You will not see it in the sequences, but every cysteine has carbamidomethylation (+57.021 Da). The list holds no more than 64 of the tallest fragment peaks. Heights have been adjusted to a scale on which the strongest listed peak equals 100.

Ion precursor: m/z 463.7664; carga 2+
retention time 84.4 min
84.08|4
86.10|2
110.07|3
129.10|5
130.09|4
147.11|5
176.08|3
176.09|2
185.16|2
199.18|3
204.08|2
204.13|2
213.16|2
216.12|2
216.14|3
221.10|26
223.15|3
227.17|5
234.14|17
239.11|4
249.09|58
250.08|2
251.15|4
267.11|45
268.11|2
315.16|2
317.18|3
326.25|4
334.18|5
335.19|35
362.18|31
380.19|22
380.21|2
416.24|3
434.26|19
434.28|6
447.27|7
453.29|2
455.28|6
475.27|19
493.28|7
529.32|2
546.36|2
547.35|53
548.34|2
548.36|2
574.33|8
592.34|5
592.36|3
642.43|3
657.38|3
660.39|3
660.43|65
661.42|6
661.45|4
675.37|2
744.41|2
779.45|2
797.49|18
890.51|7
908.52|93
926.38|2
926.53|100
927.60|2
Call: EHIIVTSK
Match confidence: 0.99
Modified residues: none
Chemical formula: C41H71N11O13
Theoretical neutral mass: 925.5233 Da
Precursor mass error: -5.4 ppm
Matched intensity: 72%
Backbone bonds with an ion: 7 of 7
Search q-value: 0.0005
Protein's organism: Helicobacter pylori
Residues the ladder does not order: none
Ions assigned:
imm. L/I: 86.10
imm. H: 110.07
y1-H2O: 129.10
y1-NH3: 130.09
y1: 147.11
int II-CO: 199.18
int IV: 213.16
y2-H2O: 216.14
int HI-CO: 223.15
int II: 227.17
y2: 234.14
a2: 239.11
b2-H2O: 249.09
int HI: 251.15
b2: 267.11
y3-H2O: 317.18
y3: 335.19
b3-H2O: 362.18
b3: 380.19
y4-H2O: 416.24
y4: 434.26
b4-H2O: 475.27
b4: 493.28
y5-H2O: 529.32
y5: 547.35
b5-H2O: 574.33
b5: 592.34
y6-H2O: 642.43
y6: 660.43
b6-H2O: 675.37
y7: 797.49
precursor: 926.53

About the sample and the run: Sample conditions: organism: Helicobacter pylori. Cleaved with trypsin.